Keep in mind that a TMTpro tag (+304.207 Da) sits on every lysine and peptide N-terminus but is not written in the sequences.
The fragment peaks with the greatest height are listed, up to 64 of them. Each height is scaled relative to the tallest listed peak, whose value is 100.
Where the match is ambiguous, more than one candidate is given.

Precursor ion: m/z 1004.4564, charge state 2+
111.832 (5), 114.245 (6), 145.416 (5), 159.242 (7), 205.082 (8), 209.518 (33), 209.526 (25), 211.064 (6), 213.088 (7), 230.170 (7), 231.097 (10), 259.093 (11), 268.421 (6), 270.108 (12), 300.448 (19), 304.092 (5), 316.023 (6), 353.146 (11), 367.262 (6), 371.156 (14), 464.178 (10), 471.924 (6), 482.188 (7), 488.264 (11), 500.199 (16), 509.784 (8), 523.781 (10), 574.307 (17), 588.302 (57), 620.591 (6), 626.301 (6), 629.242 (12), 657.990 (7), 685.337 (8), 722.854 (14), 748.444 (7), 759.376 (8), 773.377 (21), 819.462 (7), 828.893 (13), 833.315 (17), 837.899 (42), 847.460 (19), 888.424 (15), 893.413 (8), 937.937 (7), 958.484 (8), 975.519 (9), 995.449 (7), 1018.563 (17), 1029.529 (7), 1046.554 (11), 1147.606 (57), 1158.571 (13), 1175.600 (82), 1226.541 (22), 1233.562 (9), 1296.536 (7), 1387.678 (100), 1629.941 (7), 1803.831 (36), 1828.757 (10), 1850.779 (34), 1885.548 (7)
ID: QREEQAEPDGTEEAD (confidence 99%)
Mods: only the fixed ones; Monoisotopic mass: 2006.8990 Da; Backbone bonds with an ion: 10 of 14; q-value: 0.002; Protein: Myosin-7 (MYH7, P12883); Residues: 368-382; Measured neutral mass: 2006.898 Da
Identified fragments:
205.082	y2
833.315	y8
847.460	b4
975.519	b5
1046.554	b6
1175.600	b7
588.302	b7(2+)
1387.678	b9
722.854	b10(2+)
773.377	b11(2+)
837.899	b12(2+)
1803.831	b13
937.937	b14(2+)
958.484	b5-NH3
1029.529	b6-NH3
1158.571	b7-NH3
685.337	b9-H2O(2+)
828.893	b12-H2O(2+)
893.413	b13-H2O(2+)
819.462	a4
1018.563	a6
1147.606	a7
995.449	parent-H2O(2+)
213.088	int PD
231.097	int TE
259.093	int EE
270.108	int PDG
371.156	int PDGT
500.199	int PDGTE
629.242	int PDGTEE

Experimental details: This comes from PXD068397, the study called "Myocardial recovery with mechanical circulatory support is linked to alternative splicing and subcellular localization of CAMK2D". The sample is from Homo sapiens. Digestion enzyme: trypsin. Measurements were performed with Q Exactive HF-X as the instrument. The software merged each recognised isotope cluster into one peak at charge 1.